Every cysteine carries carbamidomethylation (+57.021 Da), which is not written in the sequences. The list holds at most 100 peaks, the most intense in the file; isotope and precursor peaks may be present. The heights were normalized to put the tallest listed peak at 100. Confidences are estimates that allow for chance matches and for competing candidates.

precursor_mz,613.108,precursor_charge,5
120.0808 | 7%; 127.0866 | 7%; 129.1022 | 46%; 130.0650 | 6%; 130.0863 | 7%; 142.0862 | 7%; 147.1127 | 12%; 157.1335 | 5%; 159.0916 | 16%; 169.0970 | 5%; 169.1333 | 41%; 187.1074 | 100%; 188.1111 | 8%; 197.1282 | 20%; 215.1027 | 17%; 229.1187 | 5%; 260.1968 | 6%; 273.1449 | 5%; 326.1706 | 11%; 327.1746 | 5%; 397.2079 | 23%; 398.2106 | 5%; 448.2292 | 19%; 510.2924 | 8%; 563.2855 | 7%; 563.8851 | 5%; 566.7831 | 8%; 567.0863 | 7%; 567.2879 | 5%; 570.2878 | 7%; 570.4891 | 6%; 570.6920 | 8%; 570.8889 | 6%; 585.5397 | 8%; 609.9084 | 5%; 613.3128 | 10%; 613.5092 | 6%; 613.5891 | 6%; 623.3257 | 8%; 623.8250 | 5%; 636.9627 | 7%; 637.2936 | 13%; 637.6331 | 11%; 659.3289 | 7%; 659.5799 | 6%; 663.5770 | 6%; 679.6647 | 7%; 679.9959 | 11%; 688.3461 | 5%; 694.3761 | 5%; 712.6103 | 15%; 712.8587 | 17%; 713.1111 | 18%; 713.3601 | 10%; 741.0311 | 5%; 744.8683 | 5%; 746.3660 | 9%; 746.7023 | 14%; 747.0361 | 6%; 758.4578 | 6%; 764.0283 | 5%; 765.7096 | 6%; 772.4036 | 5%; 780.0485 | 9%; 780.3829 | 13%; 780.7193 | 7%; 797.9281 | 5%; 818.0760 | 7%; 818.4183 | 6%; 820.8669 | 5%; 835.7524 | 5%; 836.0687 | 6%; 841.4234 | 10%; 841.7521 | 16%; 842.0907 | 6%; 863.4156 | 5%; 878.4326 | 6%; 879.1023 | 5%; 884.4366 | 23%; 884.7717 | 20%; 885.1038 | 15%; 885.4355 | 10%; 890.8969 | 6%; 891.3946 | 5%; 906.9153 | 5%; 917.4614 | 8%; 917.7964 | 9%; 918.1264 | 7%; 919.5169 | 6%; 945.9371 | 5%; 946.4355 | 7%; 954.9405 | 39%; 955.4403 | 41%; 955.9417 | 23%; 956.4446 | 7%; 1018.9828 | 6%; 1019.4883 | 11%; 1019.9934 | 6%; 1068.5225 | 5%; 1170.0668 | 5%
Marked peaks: none made
Shortlist: unidentified

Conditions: The protein sample was treated with trypsin for digestion. Acquired on Orbitrap Exploris 480 with HCD.